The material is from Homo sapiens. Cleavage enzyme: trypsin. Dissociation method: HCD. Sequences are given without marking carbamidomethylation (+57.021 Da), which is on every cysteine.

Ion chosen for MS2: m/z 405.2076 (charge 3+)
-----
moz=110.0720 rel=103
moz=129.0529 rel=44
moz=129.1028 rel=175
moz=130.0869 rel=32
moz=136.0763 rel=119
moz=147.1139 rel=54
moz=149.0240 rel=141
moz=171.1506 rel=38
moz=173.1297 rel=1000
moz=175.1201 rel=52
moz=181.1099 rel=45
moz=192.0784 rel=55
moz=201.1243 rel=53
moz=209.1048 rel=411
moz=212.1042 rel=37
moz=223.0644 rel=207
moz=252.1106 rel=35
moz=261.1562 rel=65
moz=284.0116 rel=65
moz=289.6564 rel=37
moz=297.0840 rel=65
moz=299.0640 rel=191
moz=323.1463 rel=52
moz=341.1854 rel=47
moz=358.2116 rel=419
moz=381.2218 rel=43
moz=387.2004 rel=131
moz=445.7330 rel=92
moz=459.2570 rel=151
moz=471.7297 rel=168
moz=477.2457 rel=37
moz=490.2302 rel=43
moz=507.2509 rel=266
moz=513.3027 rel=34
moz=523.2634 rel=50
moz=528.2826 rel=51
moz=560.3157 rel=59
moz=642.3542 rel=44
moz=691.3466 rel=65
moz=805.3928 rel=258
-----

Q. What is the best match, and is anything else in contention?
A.
#1 SIAHNMTTPNK - very strong

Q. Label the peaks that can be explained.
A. 110.0720: immonium H, 129.1028: y1-H2O, 130.0869: y1-NH3, 147.1139: y1, 173.1297: a2, 181.1099: int. AH-CO, 201.1243: b2, 209.1048: int. AH, 212.1042: int. PN, 252.1106: int. HN, 261.1562: y2, 323.1463: int. AHN, 341.1854: y3-NH3, 358.2116: y3, 459.2570: y4, 471.7297: y8 2+, 507.2509: y9 2+, 523.2634: b5, 560.3157: y5, 691.3466: y6, 805.3928: y7

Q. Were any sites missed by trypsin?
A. It has none.

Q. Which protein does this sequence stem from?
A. Gamma-aminobutyric acid receptor subunit alpha-5 (GABRA5, P31644), residues 141 to 151 (other genes whose proteins hold it: 1).

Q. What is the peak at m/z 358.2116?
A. At m/z 358.2116 the ion is y3, which denotes the last 3 residues (PNK), charge 1+.